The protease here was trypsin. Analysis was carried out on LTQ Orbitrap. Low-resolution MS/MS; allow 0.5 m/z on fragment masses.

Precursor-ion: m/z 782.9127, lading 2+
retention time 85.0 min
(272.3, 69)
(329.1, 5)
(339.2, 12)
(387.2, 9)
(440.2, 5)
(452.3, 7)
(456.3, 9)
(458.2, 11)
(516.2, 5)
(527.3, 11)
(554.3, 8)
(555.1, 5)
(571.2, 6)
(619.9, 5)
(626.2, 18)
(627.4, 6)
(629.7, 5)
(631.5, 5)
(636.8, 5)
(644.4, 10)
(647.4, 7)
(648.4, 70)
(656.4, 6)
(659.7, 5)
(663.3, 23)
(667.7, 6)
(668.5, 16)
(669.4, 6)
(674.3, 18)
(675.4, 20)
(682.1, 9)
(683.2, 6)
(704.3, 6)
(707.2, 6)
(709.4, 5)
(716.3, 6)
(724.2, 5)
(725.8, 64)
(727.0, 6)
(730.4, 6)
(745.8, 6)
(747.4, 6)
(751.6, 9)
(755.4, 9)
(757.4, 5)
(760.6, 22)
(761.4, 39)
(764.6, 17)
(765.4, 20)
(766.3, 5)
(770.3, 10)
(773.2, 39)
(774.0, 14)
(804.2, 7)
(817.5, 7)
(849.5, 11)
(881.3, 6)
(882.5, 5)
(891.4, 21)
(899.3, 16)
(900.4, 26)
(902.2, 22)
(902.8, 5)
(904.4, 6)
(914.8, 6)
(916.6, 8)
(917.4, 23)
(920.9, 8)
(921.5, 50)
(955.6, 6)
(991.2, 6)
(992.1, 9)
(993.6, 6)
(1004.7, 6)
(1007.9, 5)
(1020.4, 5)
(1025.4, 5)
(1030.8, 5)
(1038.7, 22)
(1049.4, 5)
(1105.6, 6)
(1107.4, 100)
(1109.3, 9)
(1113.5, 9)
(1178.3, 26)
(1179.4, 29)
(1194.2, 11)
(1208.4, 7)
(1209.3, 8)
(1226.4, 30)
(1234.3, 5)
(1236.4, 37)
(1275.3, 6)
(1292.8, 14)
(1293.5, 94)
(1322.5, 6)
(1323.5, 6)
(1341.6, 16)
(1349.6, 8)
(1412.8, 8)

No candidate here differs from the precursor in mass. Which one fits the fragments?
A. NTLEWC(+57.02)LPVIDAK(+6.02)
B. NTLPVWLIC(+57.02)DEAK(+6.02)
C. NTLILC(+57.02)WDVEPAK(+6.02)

A. b and y ions that find a matching peak: 20 for A, 7 for B and 8 for C.

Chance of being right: 0.99
Assignments:
329.1,b3
339.2,y3
440.2,b4-H2O
452.3,y4
458.2,b4
554.3,y9^2+
626.2,b5-H2O
644.4,b5
648.4,y6
675.4,y11^2+
725.8,y12^2+
761.4,y7
804.2,b6
899.3,b7-H2O
900.4,b7-NH3
904.4,y8-NH3
917.4,b7
921.5,y8
1107.4,y9
1113.5,b9
1226.4,b10
1341.6,b11
1349.6,y11